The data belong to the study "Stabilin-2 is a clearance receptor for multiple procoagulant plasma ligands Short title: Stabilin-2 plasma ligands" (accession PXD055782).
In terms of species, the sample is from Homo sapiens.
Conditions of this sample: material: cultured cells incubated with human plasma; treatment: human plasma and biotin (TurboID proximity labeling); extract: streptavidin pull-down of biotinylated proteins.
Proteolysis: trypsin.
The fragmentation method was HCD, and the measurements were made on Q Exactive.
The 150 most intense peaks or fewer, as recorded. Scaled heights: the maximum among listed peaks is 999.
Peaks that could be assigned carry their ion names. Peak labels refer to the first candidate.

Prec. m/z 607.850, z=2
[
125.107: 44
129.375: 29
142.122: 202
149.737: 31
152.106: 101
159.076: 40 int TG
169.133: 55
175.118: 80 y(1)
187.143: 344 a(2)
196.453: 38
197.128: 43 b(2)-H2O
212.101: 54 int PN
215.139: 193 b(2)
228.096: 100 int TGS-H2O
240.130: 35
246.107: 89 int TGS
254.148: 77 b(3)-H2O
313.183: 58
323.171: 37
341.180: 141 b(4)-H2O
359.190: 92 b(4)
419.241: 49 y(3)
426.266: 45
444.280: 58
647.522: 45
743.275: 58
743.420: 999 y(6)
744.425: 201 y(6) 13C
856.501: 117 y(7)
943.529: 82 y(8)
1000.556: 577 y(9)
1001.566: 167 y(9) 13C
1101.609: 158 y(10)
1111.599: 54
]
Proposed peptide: LTGSLPNLLMR (99%)
Modified residues: none
Calculated monoisotopic mass: 1213.6853 Da
Matched intensity: 80%
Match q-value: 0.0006
Organism: Homo sapiens
Residues whose order the peaks leave open: P6-L8, L9-M10